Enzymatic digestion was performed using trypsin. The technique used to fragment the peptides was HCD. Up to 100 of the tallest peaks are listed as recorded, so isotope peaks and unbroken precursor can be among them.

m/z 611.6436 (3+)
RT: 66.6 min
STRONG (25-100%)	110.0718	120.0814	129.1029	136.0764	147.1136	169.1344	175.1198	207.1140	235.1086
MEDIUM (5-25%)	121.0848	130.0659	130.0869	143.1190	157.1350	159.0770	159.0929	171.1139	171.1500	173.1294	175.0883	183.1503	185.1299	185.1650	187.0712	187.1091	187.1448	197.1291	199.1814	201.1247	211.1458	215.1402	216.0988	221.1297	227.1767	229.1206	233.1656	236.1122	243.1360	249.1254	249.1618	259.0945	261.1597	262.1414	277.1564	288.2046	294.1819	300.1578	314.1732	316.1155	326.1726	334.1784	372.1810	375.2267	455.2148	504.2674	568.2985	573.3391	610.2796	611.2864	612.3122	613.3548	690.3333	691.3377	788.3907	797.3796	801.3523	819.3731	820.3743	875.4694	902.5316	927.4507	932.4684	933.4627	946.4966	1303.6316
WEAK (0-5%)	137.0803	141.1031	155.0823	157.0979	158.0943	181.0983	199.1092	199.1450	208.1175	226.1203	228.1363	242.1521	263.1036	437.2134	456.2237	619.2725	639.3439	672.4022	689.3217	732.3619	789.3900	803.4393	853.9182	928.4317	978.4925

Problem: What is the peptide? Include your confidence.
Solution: AYVPVEELLEGEEIDK
Confidence: secure
Lower-ranked matches: -

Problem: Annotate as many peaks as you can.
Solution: 129.10 (y1-H2O+), 130.09 (y1-NH3+), 136.08 (imm. Y), 137.08 (imm. Y M+1), 147.11 (y1+), 207.11 (a2+), 208.12 (a2+ M+1), 235.11 (b2+), 236.11 (b2+ M+1), 262.14 (y2+), 300.16 (internal LEG), 316.12 (internal EGE), 326.17 (internal PVE), 334.18 (b3+), 372.18 (internal EEL), 375.23 (y3+), 455.21 (internal PVEE), 504.27 (y4+), 568.30 (internal PVEEL), 690.33 (y6+), 691.34 (y6+ M+1), 788.39 (b7+), 789.39 (b7+ M+1), 819.37 (y7+), 820.37 (y7+ M+1), 932.47 (y8+), 1303.63 (y11+)